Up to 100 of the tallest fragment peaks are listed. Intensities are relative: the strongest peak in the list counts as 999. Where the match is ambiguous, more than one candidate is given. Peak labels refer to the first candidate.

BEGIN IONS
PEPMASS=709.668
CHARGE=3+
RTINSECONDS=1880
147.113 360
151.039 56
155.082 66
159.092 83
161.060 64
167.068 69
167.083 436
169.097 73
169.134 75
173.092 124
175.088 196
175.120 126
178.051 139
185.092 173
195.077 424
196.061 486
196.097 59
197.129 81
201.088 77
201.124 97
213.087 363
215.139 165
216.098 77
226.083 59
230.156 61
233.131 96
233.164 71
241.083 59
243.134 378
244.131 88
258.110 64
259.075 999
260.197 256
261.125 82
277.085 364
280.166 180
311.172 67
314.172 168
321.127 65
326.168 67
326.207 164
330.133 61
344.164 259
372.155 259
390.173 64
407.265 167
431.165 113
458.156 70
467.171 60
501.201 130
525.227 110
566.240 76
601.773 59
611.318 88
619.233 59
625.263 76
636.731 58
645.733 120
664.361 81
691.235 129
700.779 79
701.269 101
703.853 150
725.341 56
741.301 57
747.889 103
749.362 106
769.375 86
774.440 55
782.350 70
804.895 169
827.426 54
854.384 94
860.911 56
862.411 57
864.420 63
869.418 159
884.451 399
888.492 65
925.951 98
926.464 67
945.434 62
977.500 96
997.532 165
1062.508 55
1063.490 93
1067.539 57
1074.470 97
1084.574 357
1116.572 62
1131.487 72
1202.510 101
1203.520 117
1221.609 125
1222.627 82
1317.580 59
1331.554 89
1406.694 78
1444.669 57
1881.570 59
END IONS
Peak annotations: {"147.113": "y1", "260.197": "y2", "407.265": "y3", "664.361": "y5", "827.426": "y6", "884.451": "y7", "997.532": "y8", "1084.574": "y9", "1221.609": "y10", "611.318": "y10++", "1406.694": "y13", "703.853": "y13++", "769.375": "y14++", "804.895": "y15++", "869.418": "y16++", "925.951": "y17++", "277.085": "b2", "390.173": "b3", "1067.539": "y9-NH3", "860.911": "y16-NH3++", "213.087": "b2-CH4SO", "259.075": "b2-H2O", "326.168": "b3-CH4SO", "372.155": "b3-H2O", "501.201": "b4-H2O", "314.172": "IEA internal"}
Top hit: EM(ox)IEAMGGAHSIGYEQFLK (confidence 0.99)
Theoretical neutral mass: 2125.9813 Da | Bonds covered: 14 of 18 | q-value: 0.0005 | Source protein: phosphatidylinositol 3-kinase (PF3D7_0515300, Q8I3V5) | Position in protein: 2029-2047 | Order taken from the database: E1-M2, G7-A9, E15-Q16

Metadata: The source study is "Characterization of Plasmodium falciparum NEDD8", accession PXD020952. The sample was sourced from Plasmodium falciparum D10. Sample details: strain: D10; material: asexual erythrocytic stage parasites (saponin-isolated); treatment: anti-HA immunoprecipitation; medium: RPMI1640-albumax in human erythrocytes; time: asynchronous culture; extract: anti-HA immunoprecipitate, in-gel trypsin digest. The digesting enzyme was trypsin. The measurements used Q Exactive HF as the mass spectrometer and HCD for fragmentation.